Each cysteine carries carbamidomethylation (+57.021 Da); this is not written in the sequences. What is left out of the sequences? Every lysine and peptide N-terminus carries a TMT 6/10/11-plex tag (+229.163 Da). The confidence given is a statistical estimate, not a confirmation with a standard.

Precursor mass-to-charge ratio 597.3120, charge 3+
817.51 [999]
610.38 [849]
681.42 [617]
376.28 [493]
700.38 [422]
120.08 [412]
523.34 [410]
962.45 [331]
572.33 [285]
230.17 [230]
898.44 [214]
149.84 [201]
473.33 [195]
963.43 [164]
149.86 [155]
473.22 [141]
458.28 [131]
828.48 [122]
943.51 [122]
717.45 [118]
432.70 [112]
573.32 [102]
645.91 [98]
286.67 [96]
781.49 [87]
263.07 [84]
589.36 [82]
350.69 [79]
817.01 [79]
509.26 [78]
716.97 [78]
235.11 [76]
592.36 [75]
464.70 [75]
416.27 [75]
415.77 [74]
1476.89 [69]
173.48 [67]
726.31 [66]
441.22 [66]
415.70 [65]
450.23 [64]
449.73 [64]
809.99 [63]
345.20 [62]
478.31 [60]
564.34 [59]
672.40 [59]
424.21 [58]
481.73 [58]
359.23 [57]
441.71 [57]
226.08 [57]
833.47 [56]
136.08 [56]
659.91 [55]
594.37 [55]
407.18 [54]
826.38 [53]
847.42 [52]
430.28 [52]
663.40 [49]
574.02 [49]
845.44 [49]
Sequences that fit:
- DLNQM(ox)DFASFK	very high
Formula: C74[13C]8H126N16[15N]2O24S
Theoretical neutral mass: 1788.9122 Da
Precursor mass error: +1.1 ppm
Intensity explained: 53%
Species: Chlamydomonas reinhardtii
Neutral mass: 1788.914 Da
Peak annotations: 610.38 is y3, 681.42 is y4, 376.28 is y1, 700.38 is b4, 120.08 is imm F, 523.34 is y2, 962.45 is b6, 572.33 is b3, 230.17 is intact tag, 898.44 is b6-CH4SO, 458.28 is b2, 828.48 is y5, 943.51 is y6, 263.07 is int. M(ox)D, 235.11 is int. SF, 592.36 is y3-H2O, 345.20 is b1, 847.42 is b5, 430.28 is a2, 663.40 is y4-H2O

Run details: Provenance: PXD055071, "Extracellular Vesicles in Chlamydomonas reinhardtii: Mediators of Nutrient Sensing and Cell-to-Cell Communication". Organism(s): Chlamydomonas reinhardtii. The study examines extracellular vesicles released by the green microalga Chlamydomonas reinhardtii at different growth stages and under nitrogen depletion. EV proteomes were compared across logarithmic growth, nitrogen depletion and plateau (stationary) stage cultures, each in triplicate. The sample: material: extracellular vesicles from culture medium. The protease used was trypsin. Measured on Orbitrap Fusion (HCD).